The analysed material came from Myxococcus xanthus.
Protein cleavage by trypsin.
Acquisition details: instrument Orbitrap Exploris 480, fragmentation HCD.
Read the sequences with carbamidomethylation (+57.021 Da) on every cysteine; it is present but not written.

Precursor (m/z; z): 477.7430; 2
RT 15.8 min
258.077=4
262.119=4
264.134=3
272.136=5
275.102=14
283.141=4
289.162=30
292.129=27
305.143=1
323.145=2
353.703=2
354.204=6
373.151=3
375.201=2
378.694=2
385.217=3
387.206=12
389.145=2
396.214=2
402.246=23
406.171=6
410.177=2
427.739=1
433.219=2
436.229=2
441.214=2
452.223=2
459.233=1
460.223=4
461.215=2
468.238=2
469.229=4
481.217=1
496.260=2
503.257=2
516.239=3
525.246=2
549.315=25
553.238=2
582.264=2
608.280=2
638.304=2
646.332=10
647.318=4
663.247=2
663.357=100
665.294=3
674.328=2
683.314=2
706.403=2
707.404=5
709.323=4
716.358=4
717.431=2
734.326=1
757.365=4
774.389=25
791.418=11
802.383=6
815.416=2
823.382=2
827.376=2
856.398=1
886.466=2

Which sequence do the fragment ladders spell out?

Precursor neutral mass is 953.471 Da (m/z 477.7430, charge state 2+).

Reading the y ions from the C-terminus, with water plus a proton (19.018) as the start:
y ion 289.162: +270.144 = a gap that could be N + R
y ion 402.246: +113.084 = L/I
y ion 549.315: +147.069 = F
y ion 663.357: +114.042 = N
y ion 791.418: +128.061 = Q
Mass difference, last y ion to MH+: 163.06 = Y

The b series goes from the N-terminus, and its starting value is a proton (1.007):
b2 292.129: +291.122 = a gap that could be Q + Y
b3 406.171: +114.042 = N
b4 553.238: +147.067 = F

Combined: YQNFL[gap 270.144]. These steps give only the mass of each gap. I and L are not distinguished.

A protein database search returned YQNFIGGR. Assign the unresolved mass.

270.144 = GGR (calculated 270.144)
Calculated mass 953.472 Da; observed 953.471 Da.

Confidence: high
Annotated peaks: NF internal 262.119 | a2 264.134 | y3-NH3 272.136 | b2-NH3 275.102 | y3 289.162 | b2 292.129 | NFI internal 375.201 | y4-NH3 385.217 | b3-NH3 389.145 | y7^2 396.214 | y4 402.246 | b3 406.171 | prec-NH3^2 469.229 | a4 525.246 | y5 549.315 | b4 553.238 | y6-NH3 646.332 | y6 663.357 | y7-NH3 774.389 | y7 791.418